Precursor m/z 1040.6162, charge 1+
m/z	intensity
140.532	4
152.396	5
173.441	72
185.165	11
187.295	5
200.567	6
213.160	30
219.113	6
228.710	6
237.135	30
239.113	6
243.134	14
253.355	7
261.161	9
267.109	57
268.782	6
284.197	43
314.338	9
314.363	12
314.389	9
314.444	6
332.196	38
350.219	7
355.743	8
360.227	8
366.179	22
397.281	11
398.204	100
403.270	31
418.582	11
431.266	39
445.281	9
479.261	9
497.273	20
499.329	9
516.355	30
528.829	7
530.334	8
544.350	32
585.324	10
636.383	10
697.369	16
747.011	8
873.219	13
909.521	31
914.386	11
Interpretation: VLAFLVHEL (0.99)
Chemical formula: C51H81N11O12 | Precursor error: +2.2 ppm | Explained intensity: 56% | Cleavages seen: 6 of 8 | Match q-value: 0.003 | Protein's organism: Homo sapiens | Order not fixed by the main ion series: V1-L2, H7-E8
Fragment annotation: 398.204 = y(3)+ +HEL; 497.273 = y(4)+ +V; 213.160 = b(2)+ +VL; 284.197 = b(3)+ +A; 431.266 = b(4)+ +F; 544.350 = b(5)+ +L; 909.521 = b(8)+ +VHE; 243.134 = y(2)-H2O+; 479.261 = y(4)-H2O+; 185.165 = a(2)+; 403.270 = a(4)+; 516.355 = a(5)+; 332.196 = internal-LAF; 350.219 = internal-LVH; 360.227 = internal-FLV; 366.179 = internal-VHE; 445.281 = internal-LAFL

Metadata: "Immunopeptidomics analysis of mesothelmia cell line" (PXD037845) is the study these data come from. This sample is of Homo sapiens origin. Enzyme: none (no digestion step). Note that the instrument was Orbitrap Fusion.